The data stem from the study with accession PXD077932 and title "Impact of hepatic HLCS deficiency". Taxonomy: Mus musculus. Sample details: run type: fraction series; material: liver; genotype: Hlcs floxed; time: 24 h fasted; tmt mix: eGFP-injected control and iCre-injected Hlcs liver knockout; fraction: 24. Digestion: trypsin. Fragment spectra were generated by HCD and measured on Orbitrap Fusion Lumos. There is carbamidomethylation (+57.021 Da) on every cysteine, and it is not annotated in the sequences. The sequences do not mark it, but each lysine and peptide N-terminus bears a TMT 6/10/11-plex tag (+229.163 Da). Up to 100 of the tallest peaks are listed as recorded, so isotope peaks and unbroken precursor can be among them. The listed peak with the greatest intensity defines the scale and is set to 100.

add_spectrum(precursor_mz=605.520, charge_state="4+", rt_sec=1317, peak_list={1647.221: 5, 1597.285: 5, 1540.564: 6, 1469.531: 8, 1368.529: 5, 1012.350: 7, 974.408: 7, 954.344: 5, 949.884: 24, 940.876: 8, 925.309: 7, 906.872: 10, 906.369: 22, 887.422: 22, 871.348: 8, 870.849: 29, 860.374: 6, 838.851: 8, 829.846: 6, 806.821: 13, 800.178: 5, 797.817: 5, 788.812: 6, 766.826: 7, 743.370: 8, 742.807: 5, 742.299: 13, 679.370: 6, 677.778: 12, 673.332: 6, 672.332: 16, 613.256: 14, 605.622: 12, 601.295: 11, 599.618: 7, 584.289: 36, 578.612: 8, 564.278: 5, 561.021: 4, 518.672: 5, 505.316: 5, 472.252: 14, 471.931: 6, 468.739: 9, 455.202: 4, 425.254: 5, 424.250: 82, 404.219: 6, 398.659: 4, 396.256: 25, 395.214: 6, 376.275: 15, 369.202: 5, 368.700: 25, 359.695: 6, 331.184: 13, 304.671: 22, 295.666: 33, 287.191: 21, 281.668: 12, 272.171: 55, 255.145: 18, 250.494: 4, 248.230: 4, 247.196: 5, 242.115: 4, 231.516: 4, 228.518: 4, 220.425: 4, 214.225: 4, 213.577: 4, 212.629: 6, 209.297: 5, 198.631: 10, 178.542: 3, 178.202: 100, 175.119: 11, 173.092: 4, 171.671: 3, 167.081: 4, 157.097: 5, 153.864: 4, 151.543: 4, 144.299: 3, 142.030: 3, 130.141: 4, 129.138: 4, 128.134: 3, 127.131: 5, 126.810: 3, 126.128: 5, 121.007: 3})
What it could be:
1) GHPSAGAEEEGGSDGSAAEAEPR plus a sodium ion in place of a proton (+21.982 Da), site not determined (prob. 90%)
Species: Mus musculus
Peak assignments:
126.128  reporter
127.131  reporter
128.134  reporter
129.138  reporter
130.141  reporter
175.119  y1+
212.629  b2++
255.145  y2-NH3+
272.171  y2+
287.191  b1+
295.666  b4-H2O++
304.671  b4++
331.184  b5-H2O++
359.695  b6-H2O++
368.700  b6++
369.202  b6++ 13C
395.214  b7-H2O++
396.256  a2+
404.219  b7++
424.250  b2+
425.254  b2+ 13C
468.739  b8++
472.252  y4+
601.295  y5+
613.256  y13++
672.332  y6+
673.332  y6+ 13C
677.778  y14++
679.370  b5+
742.299  y15++
742.807  y15++ 13C
743.370  y7+
766.826  b14++
797.817  y16-H2O++
806.821  y16++
829.846  b16-H2O++
838.851  b16++
870.849  y18++
871.348  y18++ 13C
887.422  y9+
906.369  y19++
906.872  y19++ 13C
940.876  y20-H2O++
949.884  y20++
974.408  b19++